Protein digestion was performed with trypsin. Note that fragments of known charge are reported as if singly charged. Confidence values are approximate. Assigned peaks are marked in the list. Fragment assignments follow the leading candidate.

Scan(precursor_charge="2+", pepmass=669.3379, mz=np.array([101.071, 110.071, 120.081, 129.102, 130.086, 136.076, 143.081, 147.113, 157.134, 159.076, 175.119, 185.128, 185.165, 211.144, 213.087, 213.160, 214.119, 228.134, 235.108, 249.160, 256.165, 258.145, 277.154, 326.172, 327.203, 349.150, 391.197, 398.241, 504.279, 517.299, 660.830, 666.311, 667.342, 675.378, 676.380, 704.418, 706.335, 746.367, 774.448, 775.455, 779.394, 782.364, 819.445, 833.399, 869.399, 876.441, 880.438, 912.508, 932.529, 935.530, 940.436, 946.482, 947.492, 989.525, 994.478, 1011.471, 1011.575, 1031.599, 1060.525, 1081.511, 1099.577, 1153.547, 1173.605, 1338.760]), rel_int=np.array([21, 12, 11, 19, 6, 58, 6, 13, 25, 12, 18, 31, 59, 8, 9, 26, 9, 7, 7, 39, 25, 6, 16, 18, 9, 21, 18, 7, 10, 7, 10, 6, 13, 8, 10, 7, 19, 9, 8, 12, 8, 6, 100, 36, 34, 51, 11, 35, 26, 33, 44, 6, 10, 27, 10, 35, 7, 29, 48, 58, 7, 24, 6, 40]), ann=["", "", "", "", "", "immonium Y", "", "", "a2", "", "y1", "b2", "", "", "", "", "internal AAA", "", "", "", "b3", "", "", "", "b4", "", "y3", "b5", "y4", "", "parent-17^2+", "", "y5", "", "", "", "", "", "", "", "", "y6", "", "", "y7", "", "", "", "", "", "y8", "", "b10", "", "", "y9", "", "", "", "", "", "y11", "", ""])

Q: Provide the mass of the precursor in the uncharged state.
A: Mass (neutral) 1336.661 Da, computed as (m/z − 1.00728) × 2.

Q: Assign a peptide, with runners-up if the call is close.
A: ALAAAASDYIESR (almost certain)

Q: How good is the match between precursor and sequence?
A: Expected m/z 669.3384; deviation -0.8 ppm.

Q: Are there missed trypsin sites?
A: None.

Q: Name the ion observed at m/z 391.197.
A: That's y3 at m/z 391.197, in other words the last 3 residues (ESR), charge 1+.